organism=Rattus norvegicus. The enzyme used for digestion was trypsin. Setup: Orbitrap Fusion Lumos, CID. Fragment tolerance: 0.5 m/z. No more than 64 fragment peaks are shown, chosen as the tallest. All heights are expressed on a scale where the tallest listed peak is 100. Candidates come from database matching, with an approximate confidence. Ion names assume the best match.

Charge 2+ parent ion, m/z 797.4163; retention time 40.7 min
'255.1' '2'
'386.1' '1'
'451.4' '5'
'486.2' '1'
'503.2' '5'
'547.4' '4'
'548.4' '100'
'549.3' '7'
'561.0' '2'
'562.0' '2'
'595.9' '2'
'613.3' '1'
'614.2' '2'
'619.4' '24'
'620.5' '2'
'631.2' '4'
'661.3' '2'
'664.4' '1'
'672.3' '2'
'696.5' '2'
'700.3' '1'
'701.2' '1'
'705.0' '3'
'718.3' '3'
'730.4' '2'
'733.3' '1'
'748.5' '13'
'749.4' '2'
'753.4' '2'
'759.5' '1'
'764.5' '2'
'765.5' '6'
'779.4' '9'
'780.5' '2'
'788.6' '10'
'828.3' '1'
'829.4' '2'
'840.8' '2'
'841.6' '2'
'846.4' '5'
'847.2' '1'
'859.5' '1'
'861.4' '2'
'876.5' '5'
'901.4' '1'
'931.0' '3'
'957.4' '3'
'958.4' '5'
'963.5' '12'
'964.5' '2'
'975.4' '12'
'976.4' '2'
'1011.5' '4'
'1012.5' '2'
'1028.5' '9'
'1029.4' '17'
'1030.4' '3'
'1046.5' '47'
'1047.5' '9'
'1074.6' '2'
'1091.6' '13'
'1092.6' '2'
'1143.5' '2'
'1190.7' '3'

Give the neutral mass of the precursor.
M = (m/z − 1.00728) × 2 = 1592.818 Da.

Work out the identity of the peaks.
451.4 → y1
548.4 → y2
619.4 → y3
748.5 → y4
876.5 → y5
963.5 → y6
1091.6 → y7
1190.7 → y8
595.9 → y8^2
705.0 → y10^2
503.2 → b5
631.2 → b6
718.3 → b7
846.4 → b8
975.4 → b9
1046.5 → b10
1143.5 → b11
829.4 → b8-NH3
957.4 → b9-H2O
958.4 → b9-NH3
1028.5 → b10-H2O
1029.4 → b10-NH3
788.6 → p-H2O^2
549.3 → y2 M+1
620.5 → y3 M+1
749.4 → y4 M+1
847.2 → b8 M+1
964.5 → y6 M+1
976.4 → b9 M+1
1030.4 → b10-NH3 M+1
1047.5 → b10 M+1
1092.6 → y7 M+1

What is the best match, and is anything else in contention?
NASMVQSQEAPK(+304.21) 99%

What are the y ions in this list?
y1, y2, y3, y4, y5, y6, y7, y8 and y10.

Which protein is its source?
Ribosome-binding protein 1 (Rrbp1, F1M853), residues 661 to 672.